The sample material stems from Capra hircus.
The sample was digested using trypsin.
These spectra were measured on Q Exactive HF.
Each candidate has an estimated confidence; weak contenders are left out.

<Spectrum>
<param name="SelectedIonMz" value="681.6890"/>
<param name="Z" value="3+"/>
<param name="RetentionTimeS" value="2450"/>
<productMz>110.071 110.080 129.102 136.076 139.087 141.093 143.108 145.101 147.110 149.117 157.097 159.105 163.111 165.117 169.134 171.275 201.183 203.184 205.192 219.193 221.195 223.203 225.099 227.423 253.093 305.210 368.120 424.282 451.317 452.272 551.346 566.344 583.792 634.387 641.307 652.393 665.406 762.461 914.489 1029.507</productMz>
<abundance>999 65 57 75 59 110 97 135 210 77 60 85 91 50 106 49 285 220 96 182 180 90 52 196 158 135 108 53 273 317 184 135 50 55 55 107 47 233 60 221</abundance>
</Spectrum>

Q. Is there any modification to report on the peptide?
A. Yes, it is modified: an iTRAQ 8-plex tag on the N-terminus and an iTRAQ 8-plex tag on K12.

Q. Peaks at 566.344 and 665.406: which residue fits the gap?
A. Gap of 99.062 observed, consistent with residue mass 99.068 for valine (V).

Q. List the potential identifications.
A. [+304.2054]-FVTFDDHDPVDK[+304.2054], near certain

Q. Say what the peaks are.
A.
mz,ion
451.317,y1
566.344,y2
665.406,y3
762.461,y4
452.272,b1
551.346,b2
652.393,b3
914.489,b5
1029.507,b6
583.792,b7 2+
641.307,b8 2+
634.387,b3-H2O
424.282,a1
225.099,DH-CO internal
253.093,DH internal
368.120,DDH internal
110.071,H immonium
305.210,tag ion